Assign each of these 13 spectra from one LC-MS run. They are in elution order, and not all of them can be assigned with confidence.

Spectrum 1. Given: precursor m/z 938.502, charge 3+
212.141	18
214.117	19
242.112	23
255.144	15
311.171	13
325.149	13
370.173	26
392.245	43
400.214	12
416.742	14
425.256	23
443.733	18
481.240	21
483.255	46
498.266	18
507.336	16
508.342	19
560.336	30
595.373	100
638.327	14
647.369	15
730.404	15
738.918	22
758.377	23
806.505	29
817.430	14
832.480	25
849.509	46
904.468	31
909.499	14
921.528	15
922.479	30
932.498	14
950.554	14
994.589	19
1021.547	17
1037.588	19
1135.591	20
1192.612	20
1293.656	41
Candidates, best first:
1) (tmtpro)-SPASTSSVNGTPGSQ(deam)LSTPRSGK(tmtpro) via the M+1 peak, probability 85%
2) something unlisted, probability 15%
Calculated monoisotopic mass: 2811.4860 Da
Order taken from the database: P2-A3, T5-S7, P12-R20, G22-K23
Peak assignments: 508.34 y2, 595.37 y3, 392.25 b1, 560.34 b3, 647.37 b4, 922.48 b7, 1021.55 b8, 1135.59 b9, 1192.61 b10, 1293.66 b11, 730.40 b5-H2O, 817.43 b6-H2O, 904.47 b7-H2O, 932.50 precursor-NH3³⁺, 214.12 int. VN, 242.11 int. PGS, 370.17 int. NGTP

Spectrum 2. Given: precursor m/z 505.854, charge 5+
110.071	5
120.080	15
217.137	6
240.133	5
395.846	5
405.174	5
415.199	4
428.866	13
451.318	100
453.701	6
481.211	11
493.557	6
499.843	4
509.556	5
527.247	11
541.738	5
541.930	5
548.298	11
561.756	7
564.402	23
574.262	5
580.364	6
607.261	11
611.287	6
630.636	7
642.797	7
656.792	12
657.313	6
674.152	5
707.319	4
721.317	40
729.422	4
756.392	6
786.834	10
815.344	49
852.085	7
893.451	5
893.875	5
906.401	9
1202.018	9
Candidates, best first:
1) (tmtpro)-QDHAHC(cam)C(cam)VEMGLSMIK(tmtpro) via the M+1 peak, probability 99%
Calculated monoisotopic mass: 2523.2352 Da
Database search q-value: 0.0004
Order taken from the database: Q1-D2, H3-A4, L12-M14
Peak assignments: 451.32 y1, 564.40 y2, 548.30 b2, 756.39 b4, 893.45 b5, 527.25 b6²⁺, 607.26 b7²⁺, 405.17 b7³⁺, 656.79 b8²⁺, 721.32 b9²⁺, 481.21 b9³⁺, 786.83 b10²⁺, 815.34 b11²⁺, 906.40 b13-H2O²⁺, 110.07 imm H

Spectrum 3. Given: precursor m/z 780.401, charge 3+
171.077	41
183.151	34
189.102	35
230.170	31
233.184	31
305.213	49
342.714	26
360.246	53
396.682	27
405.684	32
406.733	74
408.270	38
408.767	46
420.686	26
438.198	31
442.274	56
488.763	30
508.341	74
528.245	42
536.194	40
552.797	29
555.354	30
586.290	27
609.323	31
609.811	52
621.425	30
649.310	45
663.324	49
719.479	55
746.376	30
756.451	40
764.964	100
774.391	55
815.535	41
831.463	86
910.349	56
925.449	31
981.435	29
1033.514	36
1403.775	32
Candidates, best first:
1) (tmtpro)-QDDM(ox)TSFYNTPPLGK(tmtpro) via the M+1 peak, probability 65%
2) something unlisted, probability 35%
Peak assignments: 508.34 y2, 621.43 y3, 815.54 y5, 408.27 y5²⁺, 663.32 b3, 981.44 b6-NH3, 774.39 precursor-NH3³⁺, 305.21 whole tag

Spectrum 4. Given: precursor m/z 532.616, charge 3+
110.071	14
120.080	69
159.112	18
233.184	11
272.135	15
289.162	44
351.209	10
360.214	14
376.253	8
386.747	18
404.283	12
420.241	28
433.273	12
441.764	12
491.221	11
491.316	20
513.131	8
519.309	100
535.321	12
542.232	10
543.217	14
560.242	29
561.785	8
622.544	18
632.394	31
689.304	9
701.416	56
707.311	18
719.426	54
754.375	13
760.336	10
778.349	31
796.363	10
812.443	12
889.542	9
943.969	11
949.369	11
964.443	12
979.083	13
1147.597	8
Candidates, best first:
1) (tmtpro)-DVLSVAFS(-h2o)SDNR, probability 80%
2) something unlisted, probability 20%
Peak assignments: 289.16 y2, 491.22 y4, 560.24 y5, 707.31 y6, 778.35 y7, 964.44 y9, 420.24 b1, 519.31 b2, 632.39 b3, 719.43 b4, 272.14 y2-NH3, 542.23 y5-H2O, 543.22 y5-NH3, 689.30 y6-H2O, 760.34 y7-H2O, 701.42 b4-H2O, 491.32 a2, 120.08 imm F

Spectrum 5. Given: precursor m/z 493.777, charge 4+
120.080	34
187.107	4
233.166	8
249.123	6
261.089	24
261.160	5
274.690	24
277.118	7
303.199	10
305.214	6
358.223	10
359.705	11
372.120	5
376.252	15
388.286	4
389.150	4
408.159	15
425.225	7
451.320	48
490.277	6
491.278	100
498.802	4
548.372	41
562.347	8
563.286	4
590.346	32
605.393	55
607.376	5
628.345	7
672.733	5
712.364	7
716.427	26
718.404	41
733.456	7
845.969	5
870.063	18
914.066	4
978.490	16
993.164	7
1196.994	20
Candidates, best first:
1) (tmtpro)-ADVQMEFIQGPK(tmtpro) via the M+1 peak, probability 99%
Calculated monoisotopic mass: 1970.0792 Da
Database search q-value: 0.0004
Order taken from the database: M5-E6, F7-I8
Peak assignments: 451.32 y1, 548.37 y2, 274.69 y2²⁺, 605.39 y3, 303.20 y3²⁺, 733.46 y4, 376.25 b1, 491.28 b2, 590.35 b3, 718.40 b4, 978.49 b6, 716.43 y4-NH3, 562.35 a3, 233.17 int. FI-CO, 249.12 int. EF-CO, 261.09 int. ME, 261.16 int. FI, 277.12 int. EF, 389.15 int. QME, 408.16 int. MEF, 120.08 imm F, 305.21 whole tag

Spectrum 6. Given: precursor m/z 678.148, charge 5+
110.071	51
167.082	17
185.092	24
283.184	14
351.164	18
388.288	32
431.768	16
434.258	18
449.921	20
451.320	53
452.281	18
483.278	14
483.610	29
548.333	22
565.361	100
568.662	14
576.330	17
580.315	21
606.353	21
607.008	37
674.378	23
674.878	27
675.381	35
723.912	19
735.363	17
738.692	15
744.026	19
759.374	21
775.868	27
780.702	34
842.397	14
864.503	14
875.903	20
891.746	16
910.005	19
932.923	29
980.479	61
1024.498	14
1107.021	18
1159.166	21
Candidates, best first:
1) (tmtpro)-FIVDGWHEM(ox)DAENPLHQPSPSLNK(tmtpro) via the M+1 peak, probability 85%
2) something unlisted, probability 15%
Calculated monoisotopic mass: 3384.7058 Da
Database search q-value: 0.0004
Order taken from the database: V3-H7, E8-D10, A11-E12, P14-Q17, P18-S19, P20-L22
Peak assignments: 451.32 y1, 283.18 y2²⁺, 431.77 y5²⁺, 452.28 b1, 565.36 b2, 580.32 b7²⁺, 775.87 b10²⁺, 875.90 b12²⁺, 932.92 b13²⁺, 780.70 b17³⁺, 548.33 y2-NH3, 110.07 imm H

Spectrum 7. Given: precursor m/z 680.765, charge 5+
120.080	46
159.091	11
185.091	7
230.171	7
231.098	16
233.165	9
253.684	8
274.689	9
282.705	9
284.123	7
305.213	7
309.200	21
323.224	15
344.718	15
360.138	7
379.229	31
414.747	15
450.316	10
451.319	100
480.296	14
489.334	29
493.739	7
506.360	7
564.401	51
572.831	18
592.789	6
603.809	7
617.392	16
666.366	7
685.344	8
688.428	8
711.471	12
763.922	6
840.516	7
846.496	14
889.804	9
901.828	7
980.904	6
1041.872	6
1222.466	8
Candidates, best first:
1) (tmtpro)-ALQASALNAWRGQRDN(deam)AGAATEEFIK(tmtpro) via the M+2 peak, probability 40%
2) (tmtpro)-ALQASALN(deam)AWRGQRDNAGAATEEFIK(tmtpro) via the M+2 peak, probability 35%
3) (tmtpro)-ALQASALNAWRGQ(deam)RDNAGAATEEFIK(tmtpro) via the M+2 peak, probability 10%
4) (tmtpro)-ALQASALNAWRGQRDNAGAATEEFIK(tmtpro) via the M+3 peak, probability 5%
A deamidated peptide is hard to tell from a heavier isotope of the unmodified one.
Peak assignments (first sequence): 451.32 y1, 564.40 y2, 282.71 y2²⁺, 711.47 y3, 840.52 y4, 489.33 b2, 617.39 b3, 688.43 b4, 846.50 b6, 763.92 b12-NH3²⁺, 231.10 int. TE, 360.14 int. TEE, 120.08 imm F, 159.09 imm W, 305.21 whole tag

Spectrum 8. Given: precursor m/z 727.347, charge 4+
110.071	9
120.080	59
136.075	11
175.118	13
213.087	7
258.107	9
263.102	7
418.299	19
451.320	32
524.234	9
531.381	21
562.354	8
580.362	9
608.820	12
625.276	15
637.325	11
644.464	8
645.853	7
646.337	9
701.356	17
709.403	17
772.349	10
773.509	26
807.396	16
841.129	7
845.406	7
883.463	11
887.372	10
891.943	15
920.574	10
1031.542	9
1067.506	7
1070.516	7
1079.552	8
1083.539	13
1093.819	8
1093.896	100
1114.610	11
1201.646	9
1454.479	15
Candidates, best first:
1) (tmtpro)-LEFAQDAHGQPDVSAFDFTSMMR via the M+2 peak, probability 99%
Calculated monoisotopic mass: 2903.3543 Da
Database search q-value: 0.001
Order taken from the database: E2-A7, P11-D12, V13-F16, S20-M22
Peak assignments: 175.12 y1, 524.23 y4, 625.28 y5, 772.35 y6, 887.37 y7, 418.30 b1, 1079.55 b7, 608.82 b8²⁺, 637.33 b9²⁺, 701.36 b10²⁺, 807.40 b12²⁺, 891.94 b14-NH3²⁺, 110.07 imm H, 120.08 imm F

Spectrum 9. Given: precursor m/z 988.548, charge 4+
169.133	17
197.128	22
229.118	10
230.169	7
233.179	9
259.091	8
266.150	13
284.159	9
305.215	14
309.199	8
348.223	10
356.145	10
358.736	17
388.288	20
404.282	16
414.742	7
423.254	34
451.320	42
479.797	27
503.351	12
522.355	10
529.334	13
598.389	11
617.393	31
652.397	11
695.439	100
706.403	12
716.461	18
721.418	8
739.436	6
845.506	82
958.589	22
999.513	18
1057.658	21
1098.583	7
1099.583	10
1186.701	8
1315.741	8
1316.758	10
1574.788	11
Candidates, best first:
1) (tmtpro)-VVNVEIVEEPVSYVSGEK(tmtpro)PEEFSVPFK(tmtpro) via the M+2 peak, probability 90%
Calculated monoisotopic mass: 3948.1594 Da
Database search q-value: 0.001
Order taken from the database: P10-V24
Peak assignments: 451.32 y1, 598.39 y2, 695.44 y3, 348.22 y3²⁺, 404.28 b1, 503.35 b2, 617.39 b3, 716.46 b4, 845.51 b5, 958.59 b6, 1057.66 b7, 1186.70 b8, 1315.74 b9, 169.13 int. PV-CO, 197.13 int. PV, 229.12 int. VE, 259.09 int. EE, 266.15 int. PVS-H2O, 284.16 int. PVS, 356.15 int. EEP, 706.40 int. SGEK(tmtpro), 305.22 whole tag

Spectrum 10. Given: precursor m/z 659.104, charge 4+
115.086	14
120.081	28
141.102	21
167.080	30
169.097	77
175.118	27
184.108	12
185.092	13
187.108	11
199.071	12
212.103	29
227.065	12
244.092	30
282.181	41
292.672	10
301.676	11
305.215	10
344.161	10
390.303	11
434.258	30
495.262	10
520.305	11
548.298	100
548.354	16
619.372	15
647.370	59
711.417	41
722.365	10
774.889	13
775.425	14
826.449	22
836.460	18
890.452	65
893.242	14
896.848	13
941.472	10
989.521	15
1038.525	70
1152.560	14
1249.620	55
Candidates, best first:
1) (tmtpro)-ENVQDVLPALPNPDDYFLLR via the M+1 peak, probability 99%
Calculated monoisotopic mass: 2631.3869 Da
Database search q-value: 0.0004
Order taken from the database: L7-L10, F17-L19
Peak assignments: 175.12 y1, 548.35 y4, 711.42 y5, 826.45 y6, 941.47 y7, 1038.53 y8, 1152.56 y9, 1249.62 y10, 434.26 b1, 548.30 b2, 647.37 b3, 775.43 b4, 890.45 b5, 989.52 b6, 520.31 a2, 619.37 a3, 141.10 int. PA-CO, 169.10 int. PA, 184.11 int. PN-CO, 212.10 int. PN, 244.09 int. QD, 282.18 int. LPA, 120.08 imm F, 305.22 whole tag

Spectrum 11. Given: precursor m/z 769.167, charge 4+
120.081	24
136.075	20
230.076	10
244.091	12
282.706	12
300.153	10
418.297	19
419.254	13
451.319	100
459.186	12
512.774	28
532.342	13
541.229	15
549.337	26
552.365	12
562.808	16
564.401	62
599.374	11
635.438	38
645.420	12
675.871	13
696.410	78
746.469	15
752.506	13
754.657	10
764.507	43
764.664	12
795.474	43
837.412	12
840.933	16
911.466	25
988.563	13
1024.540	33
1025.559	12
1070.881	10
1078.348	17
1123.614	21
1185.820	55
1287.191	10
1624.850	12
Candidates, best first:
1) (tmtpro)-LMFVNDVNLENSSLEEAVEALK(tmtpro) via the M+1 peak, probability 90%
Calculated monoisotopic mass: 3071.6346 Da
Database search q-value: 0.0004
Order taken from the database: N5-D6, N8-E19
Peak assignments: 451.32 y1, 564.40 y2, 282.71 y2²⁺, 635.44 y3, 418.30 b1, 549.34 b2, 696.41 b3, 795.47 b4, 1024.54 b6, 1123.61 b7, 746.47 y4-H2O, 764.66 precursor-NH3⁴⁺, 230.08 int. ND, 244.09 int. EN, 300.15 int. EAV, 120.08 imm F

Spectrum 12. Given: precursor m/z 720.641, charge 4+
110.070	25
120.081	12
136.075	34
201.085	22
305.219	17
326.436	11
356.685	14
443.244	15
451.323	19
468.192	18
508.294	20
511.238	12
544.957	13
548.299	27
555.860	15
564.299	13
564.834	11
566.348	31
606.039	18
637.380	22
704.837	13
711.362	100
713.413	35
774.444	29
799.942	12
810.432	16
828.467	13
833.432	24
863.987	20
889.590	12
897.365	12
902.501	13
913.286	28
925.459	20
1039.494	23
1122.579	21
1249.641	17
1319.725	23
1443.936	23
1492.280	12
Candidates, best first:
1) (tmtpro)-ADGYVDNLAEAVDLLLQHADK(tmtpro) via the M+1 peak, probability 99%
Calculated monoisotopic mass: 2877.5369 Da
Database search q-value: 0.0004
Order taken from the database: A1-G3, E10-L14
Peak assignments: 451.32 y1, 566.35 y2, 637.38 y3, 774.44 y4, 902.50 y5, 508.29 y6²⁺, 564.83 y7²⁺, 828.47 y12²⁺, 863.99 y13²⁺, 548.30 b3, 711.36 b4, 810.43 b5, 925.46 b6, 1039.49 b7, 443.24 y5-NH3²⁺, 201.09 int. AE, 110.07 imm H, 136.08 imm Y

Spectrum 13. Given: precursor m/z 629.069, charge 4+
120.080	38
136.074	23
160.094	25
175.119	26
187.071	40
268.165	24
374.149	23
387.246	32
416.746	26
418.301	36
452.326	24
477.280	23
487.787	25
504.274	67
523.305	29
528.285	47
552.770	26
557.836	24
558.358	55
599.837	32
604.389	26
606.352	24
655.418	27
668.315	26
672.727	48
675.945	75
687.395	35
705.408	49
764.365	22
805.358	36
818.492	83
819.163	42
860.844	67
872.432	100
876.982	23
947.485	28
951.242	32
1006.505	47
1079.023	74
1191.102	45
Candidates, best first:
1) (tmtpro)-LASEILMQNWDAAMEDLTR via the M+2 peak, probability 85%
2) something unlisted, probability 15%
Calculated monoisotopic mass: 2510.2470 Da
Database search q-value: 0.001
Order taken from the database: A2-E4, L6-A13, M14-E15, D16-T18
Peak assignments: 175.12 y1, 504.27 y4, 764.37 y6, 418.30 b1, 705.41 b4, 818.49 b5, 558.36 b3-H2O, 687.40 b4-H2O, 374.15 int. MQN

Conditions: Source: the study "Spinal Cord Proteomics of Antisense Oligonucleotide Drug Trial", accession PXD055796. Species: Homo sapiens. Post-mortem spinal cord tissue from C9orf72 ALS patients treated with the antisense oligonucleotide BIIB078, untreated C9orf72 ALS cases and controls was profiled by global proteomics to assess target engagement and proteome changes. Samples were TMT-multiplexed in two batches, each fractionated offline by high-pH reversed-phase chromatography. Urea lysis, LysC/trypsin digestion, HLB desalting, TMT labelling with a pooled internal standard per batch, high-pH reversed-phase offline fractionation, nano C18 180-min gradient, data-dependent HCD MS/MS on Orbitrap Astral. The sample: run type: fraction series; material: spinal cord tissue; extract: high-pH reversed-phase peptide fraction; fraction: 86. Proteins were digested with trypsin. The mass spectrometer used was Orbitrap Astral, with HCD as the fragmentation method.